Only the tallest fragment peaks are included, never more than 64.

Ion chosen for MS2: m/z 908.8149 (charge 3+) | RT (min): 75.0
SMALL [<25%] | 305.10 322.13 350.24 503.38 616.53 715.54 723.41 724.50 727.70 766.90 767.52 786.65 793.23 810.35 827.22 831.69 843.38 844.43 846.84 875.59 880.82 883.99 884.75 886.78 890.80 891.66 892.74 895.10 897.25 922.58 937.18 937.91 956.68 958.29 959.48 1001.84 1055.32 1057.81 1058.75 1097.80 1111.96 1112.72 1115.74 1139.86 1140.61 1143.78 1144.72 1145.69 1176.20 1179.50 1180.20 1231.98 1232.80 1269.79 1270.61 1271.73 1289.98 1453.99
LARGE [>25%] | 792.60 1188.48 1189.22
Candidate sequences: {"WYPYISFDAKPVLSVDQVIGAIDK": "99%"}
Calculated monoisotopic mass: 2723.4211 Da | Share of listed intensity explained: 66% | Backbone bonds with an ion: 13 of 23 | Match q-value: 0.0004 | Residues the ladder does not order: W1-Y2, Y4-I5, F7-D8, A9-K10, P11-L13, G20-K24
Assignments: 322.13: a2, 503.38: y5, 616.53: y6, 715.54: y7, 723.41: b5, 724.50: b5 isotope, 727.70: y14++, 792.60: y22+++ or b6-H2O, 827.22: y16++, 843.38: y8, 844.43: y8 isotope, 883.99: b15++, 958.29: y18++, 1001.84: y19++, 1057.81: y10, 1111.96: b19++, 1139.86: y21++, 1144.72: y11, 1145.69: y11 isotope, 1188.48: y22++, 1271.73: b10

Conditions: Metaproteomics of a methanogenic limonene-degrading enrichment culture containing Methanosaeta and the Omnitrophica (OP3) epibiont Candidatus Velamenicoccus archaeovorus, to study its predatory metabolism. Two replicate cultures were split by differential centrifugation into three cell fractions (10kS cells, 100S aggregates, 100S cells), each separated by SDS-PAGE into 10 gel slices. Experimental condition: run type: fraction series; organism: Methanosaeta and Candidatus Velamenicoccus archaeovorus (enrichment culture); material: cells; medium: methanogenic medium with limonene as carbon source; fraction: gel slice 10. The digest was prepared with trypsin. Run on LTQ Orbitrap Velos, fragmented with CID. Fragment m/z values are accurate only to about 0.5.